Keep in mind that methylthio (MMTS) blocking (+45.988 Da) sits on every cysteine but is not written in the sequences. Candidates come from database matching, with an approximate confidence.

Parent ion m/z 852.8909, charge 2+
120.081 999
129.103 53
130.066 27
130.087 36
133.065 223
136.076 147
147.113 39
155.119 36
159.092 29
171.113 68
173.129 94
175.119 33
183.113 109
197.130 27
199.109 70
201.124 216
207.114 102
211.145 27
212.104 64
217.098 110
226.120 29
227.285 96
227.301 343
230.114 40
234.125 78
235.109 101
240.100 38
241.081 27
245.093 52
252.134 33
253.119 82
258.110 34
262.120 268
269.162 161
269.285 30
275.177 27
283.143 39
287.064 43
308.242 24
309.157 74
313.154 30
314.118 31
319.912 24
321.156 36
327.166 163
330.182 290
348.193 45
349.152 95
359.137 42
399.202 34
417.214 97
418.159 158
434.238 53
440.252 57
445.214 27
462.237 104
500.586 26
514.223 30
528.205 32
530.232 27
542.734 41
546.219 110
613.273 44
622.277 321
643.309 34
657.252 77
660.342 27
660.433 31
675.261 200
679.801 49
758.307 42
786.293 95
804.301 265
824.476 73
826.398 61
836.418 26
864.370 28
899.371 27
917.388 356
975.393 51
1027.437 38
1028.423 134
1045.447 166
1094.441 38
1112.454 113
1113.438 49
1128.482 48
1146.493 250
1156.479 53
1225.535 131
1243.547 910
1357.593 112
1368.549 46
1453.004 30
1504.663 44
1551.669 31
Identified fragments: y2 (269.162) | y3 (418.159) | y4 (546.219) | y5 (675.261) | y6 (804.301) | y7 (917.388) | y8 (1045.447) | y9 (1146.493) | y10 (1243.547) | y10^2 (622.277) | y11 (1357.593) | y12 (1504.663) | b2 (201.124) | b3 (348.193) | b4 (462.237) | b6 (660.342) | y4-H2O (528.205) | y5-H2O (657.252) | y6-H2O (786.293) | y7-H2O (899.371) | y8-H2O (1027.437) | y8-NH3 (1028.423) | y8-H2O^2 (514.223) | y9-H2O (1128.482) | y10-H2O (1225.535) | y10-H2O^2 (613.273) | b2-H2O (183.113) | b3-H2O (330.182) | b4-NH3 (445.214) | b6-NH3 (643.309) | a2 (173.129) | a4 (434.238) | int(PT-CO) (171.113) | int(PT) (199.109) | int(SF-CO) (207.114) | int(NP) (212.104) | int(SF-H2O) (217.098) | int(TQ) (230.114) | int(FN-CO) (234.125) | int(SF) (235.109) | int(EQ-H2O) (240.100) | int(EQ) (258.110) | int(FN) (262.120) | int(CH) (287.064) | int(PTQ-H2O) (309.157) | int(NPT) (313.154) | int(PTQ) (327.166) | int(SFN) (349.152) | int(PTQL) (440.252) | immonium F (120.081)
Best candidate: LSFNPTQLEEQCHI (99%)
PTMs: only the fixed ones | Share of listed intensity explained: 74% | Bond coverage: 11 of 13 | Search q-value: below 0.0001 | Protein's organism: Bos taurus

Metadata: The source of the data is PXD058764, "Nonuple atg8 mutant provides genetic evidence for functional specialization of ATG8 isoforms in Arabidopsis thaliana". The biological material was derived from Arabidopsis thaliana. Experimental condition: strain: Col-0; material: seedlings, 7-day-old; extract: streptavidin pull-down of biotinylated proteins, on-bead trypsin digest. Proteolytic enzyme: trypsin. Fragmentation: HCD; instrument: Orbitrap Exploris 480.